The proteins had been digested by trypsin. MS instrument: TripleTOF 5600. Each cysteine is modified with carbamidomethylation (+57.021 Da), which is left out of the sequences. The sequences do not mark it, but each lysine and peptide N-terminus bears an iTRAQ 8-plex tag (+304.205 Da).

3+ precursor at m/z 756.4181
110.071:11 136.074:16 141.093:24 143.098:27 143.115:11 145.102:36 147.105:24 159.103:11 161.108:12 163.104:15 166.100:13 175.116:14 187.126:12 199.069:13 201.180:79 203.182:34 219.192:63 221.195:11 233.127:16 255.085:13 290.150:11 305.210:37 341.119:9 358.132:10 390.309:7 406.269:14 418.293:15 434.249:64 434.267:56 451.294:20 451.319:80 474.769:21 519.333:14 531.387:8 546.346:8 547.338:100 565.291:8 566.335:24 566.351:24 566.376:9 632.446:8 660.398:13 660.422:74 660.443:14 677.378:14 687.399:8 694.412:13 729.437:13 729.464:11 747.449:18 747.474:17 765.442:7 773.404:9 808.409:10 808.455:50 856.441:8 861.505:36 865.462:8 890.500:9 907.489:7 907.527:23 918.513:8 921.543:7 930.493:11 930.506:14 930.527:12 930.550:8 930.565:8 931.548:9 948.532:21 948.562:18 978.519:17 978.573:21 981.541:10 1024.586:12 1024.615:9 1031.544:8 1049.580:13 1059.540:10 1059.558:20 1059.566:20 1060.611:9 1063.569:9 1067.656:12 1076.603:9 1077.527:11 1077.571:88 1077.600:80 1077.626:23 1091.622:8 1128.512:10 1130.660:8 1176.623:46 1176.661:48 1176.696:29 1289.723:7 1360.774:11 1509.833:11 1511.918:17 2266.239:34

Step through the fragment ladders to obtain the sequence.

Precursor m/z 756.4181, charge 3+, neutral mass 2266.232 Da.

Beginning at water plus a proton (19.018), read the y ions from the C-terminus:
y1 451.319: +432.301 = K(+304.21)
y2 566.351: +115.032 = D
y3 694.412: +128.061 = Q
y4 808.455: +114.043 = N
y5 907.527: +99.072 = V
Gap between the last y ion and the whole peptide (MH+): 1359.71 = an unresolved gap

b series, read from the N-terminus, starting from a proton (1.007):
b1 434.249: +433.242 = E with the terminal +304.21
b2 547.338: +113.089 = L/I
b3 660.422: +113.084 = L/I
b4 747.449: +87.027 = S
b5 861.505: +114.056 = N
b6 948.532: +87.027 = S
b7 1077.571: +129.039 = E
b8 1176.623: +99.052 = V
b9 1289.723: +113.100 = L/I
b10 1360.774: +71.051 = A

The peptide ELLSNSEVIAVNQDK is the match, with a theoretical mass of 2266.263 Da. Caveat: nothing in these steps tells L from I.

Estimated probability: 0.99
Assignments:
mz,ion
451.319,y1
566.351,y2
694.412,y3
808.455,y4
907.527,y5
1091.622,y7
434.249,b1
547.338,b2
660.422,b3
747.449,b4
861.505,b5
948.532,b6
1077.571,b7
1176.623,b8
1289.723,b9
1360.774,b10
677.378,y3-17
890.500,y5-17
729.437,b4-18
930.527,b6-18
1059.566,b7-18
1049.580,a7
305.210,tag ion